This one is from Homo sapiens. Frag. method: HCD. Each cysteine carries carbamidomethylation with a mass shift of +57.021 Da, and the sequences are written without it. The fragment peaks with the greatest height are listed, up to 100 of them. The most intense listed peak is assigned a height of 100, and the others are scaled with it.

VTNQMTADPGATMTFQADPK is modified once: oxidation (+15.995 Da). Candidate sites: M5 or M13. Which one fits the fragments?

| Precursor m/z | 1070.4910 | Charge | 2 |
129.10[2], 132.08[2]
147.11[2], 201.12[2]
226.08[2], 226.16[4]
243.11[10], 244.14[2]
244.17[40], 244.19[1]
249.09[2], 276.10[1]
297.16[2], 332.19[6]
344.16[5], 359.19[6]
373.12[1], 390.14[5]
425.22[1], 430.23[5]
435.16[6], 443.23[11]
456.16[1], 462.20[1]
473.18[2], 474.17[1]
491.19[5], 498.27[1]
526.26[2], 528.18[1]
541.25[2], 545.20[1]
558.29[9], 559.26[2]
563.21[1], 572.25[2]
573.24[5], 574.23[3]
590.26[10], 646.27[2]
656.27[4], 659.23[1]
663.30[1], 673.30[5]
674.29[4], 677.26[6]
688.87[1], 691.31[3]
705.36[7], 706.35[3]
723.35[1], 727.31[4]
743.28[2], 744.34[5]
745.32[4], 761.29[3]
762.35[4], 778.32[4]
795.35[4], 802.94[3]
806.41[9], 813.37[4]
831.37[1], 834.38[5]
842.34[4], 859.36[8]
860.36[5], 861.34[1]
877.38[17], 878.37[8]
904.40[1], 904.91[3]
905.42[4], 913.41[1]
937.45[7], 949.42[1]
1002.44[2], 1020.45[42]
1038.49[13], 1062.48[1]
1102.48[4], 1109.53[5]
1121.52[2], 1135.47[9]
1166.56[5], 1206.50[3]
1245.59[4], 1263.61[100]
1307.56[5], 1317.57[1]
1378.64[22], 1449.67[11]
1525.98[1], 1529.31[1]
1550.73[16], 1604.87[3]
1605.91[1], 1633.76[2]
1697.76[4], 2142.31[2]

The signal assigned to b(8) at 877.38, y(12) at 1263.61 and y(13) at 1378.64 is compatible with M5 and not with M13. The site is M5: VTNQM[+15.9949]TADPGATMTFQADPK.

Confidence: confident, 99%
Assignments:
147.11	y(1)
244.17	y(2)
359.19	y(3)
430.23	y(4)
558.29	y(5)
705.36	y(6)
806.41	y(7)
937.45	y(8)
1038.49	y(9)
1109.53	y(10)
1166.56	y(11)
1263.61	y(12)
1378.64	y(13)
1449.67	y(14)
1550.73	y(15)
1697.76	y(16)
913.41	y(17)(2+)
201.12	b(2)
443.23	b(4)
590.26	b(5)
691.31	b(6)
762.35	b(7)
877.38	b(8)
1102.48	b(11)
129.10	y(1)-H2O
226.16	y(2)-H2O
1245.59	y(12)-H2O
1633.76	y(16)-CH4SO
904.40	y(17)-H2O(2+)
904.91	y(17)-NH3(2+)
297.16	b(3)-H2O
425.22	b(4)-H2O
526.26	b(5)-CH4SO
572.25	b(5)-H2O
573.24	b(5)-NH3
673.30	b(6)-H2O
674.29	b(6)-NH3
744.34	b(7)-H2O
745.32	b(7)-NH3
859.36	b(8)-H2O
860.36	b(8)-NH3
243.11	NQ internal
249.09	M[+15.9949]T internal
276.10	QM[+15.9949] internal
344.16	TNQ internal
390.14	NQM[+15.9949] internal
435.16	M[+15.9949]TAD internal
462.20	FQAD internal
491.19	TNQM[+15.9949] internal
559.26	PGATMT internal